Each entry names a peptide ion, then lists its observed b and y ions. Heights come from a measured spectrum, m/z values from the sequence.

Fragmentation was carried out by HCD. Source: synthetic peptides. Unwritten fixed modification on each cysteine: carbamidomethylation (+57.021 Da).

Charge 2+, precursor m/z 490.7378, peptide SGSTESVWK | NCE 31
145.061 100 b2
147.113 79 y1
232.093 28 b3
333.140 6 b4
333.192 99 y2
375.195 10 y6^2+
418.711 9 y7^2+
432.261 17 y3
519.293 67 y4
648.335 83 y5
749.383 75 y6
836.415 72 y7
893.436 39 y8

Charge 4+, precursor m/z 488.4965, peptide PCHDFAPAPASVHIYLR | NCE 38
175.119 28 y1
198.078 8 b3^2+
255.592 58 b4^2+
258.091 13 b2
288.203 9 y2
329.126 33 b5^2+
351.208 40 y5^2+
352.538 12 y9^3+
364.645 14 b6^2+
395.150 16 b3
400.742 7 y6^2+
408.568 3 y11^3+
413.171 4 b7^2+
444.259 23 y7^2+
448.690 1 b8^2+
451.266 40 y3
479.777 31 y8^2+
510.177 100 b4
528.303 100 y9^2+
563.822 15 y10^2+
564.350 52 y4
612.348 2 y11^2+
657.245 22 b5
701.409 67 y5
728.282 29 b6
800.478 16 y6
887.510 40 y7
896.372 2 b8
958.547 28 y8
1055.600 27 y9
1126.637 5 y10

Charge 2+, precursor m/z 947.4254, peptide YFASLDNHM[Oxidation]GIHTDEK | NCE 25
276.155 7 y2
311.139 3 b2
382.176 2 b3
391.182 2 y3
469.208 1 b4
492.230 4 y4
599.269 1 y10^2+
629.289 5 y5
697.319 2 b6
713.325 1 y12^2+
756.841 4 y13^2+
792.360 5 y14^2+
799.394 3 y7
809.851 5 b14^2+
865.894 1 y15^2+
874.373 5 b15^2+
946.430 2 y8
948.421 100 b8
1083.489 2 y9
1095.456 2 b9
1197.532 3 y10
1265.562 3 b11
1312.559 3 y11
1402.621 2 b12
1425.643 1 y12
1583.712 1 y14
1618.695 2 b14

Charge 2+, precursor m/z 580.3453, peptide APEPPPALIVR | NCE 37
169.097 36 b2
175.119 15 y1
274.187 4 y2
298.140 9 b3
334.726 28 y6^2+
383.253 100 y7^2+
387.271 5 y3
395.193 2 b4
431.779 50 y8^2+
492.245 1 b5
500.355 8 y4
571.393 10 y5
668.445 73 y6
765.498 64 y7
862.551 86 y8
991.594 12 y9
1088.646 1 y10

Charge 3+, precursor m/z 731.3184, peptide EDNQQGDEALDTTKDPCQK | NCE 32
147.113 12 y1
245.077 12 b2
275.171 14 y2
435.202 6 y3
532.255 100 y4
546.753 11 y9^2+
603.295 9 y10^2+
615.237 5 b5
638.814 9 y11^2+
647.282 13 y5
703.335 10 y12^2+
760.849 9 y13^2+
775.377 7 y6
789.359 53 y14^2+
853.388 17 y15^2+
876.424 11 y7
974.439 6 y17^2+
977.472 13 y8
1023.421 5 b18^2+
1092.499 20 y9
1205.583 10 y10